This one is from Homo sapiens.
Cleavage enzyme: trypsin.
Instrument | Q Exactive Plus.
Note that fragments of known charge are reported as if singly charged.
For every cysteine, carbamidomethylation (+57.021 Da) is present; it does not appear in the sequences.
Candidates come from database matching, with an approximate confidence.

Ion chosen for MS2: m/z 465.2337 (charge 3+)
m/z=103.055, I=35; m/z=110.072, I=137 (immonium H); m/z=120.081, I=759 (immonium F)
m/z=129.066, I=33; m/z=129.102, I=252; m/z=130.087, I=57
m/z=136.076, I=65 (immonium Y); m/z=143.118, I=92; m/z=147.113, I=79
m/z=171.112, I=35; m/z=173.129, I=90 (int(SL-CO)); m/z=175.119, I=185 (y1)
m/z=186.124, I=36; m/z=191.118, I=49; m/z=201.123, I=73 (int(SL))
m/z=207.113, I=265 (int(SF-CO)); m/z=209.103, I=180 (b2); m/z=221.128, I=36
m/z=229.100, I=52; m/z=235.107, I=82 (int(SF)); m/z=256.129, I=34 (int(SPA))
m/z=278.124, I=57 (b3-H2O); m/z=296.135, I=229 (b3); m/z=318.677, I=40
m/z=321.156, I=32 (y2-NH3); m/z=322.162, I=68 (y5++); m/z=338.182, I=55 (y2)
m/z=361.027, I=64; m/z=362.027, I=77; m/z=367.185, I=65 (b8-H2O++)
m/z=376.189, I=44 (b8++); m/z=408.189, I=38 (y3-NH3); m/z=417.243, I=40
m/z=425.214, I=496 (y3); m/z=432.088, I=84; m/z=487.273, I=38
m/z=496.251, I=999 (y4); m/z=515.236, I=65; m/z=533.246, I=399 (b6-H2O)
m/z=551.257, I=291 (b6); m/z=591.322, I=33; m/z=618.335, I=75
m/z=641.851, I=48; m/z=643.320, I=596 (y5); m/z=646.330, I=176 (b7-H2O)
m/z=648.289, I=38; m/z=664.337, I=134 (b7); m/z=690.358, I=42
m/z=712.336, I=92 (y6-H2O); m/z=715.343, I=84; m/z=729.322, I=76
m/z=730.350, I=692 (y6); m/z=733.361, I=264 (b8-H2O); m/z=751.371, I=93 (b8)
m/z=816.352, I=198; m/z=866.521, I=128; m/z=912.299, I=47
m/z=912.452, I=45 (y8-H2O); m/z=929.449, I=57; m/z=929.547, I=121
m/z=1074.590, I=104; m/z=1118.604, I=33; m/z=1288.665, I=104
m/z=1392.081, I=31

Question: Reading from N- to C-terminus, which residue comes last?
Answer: That is arginine (R).

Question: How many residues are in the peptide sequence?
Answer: Residue count: 13.

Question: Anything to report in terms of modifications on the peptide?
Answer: None to report.

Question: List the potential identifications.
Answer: AHSPASLSFASYR (99%)

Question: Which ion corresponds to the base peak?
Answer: Assignment for m/z 496.251: y4, i.e. the last 4 residues (ASYR), charge 1+.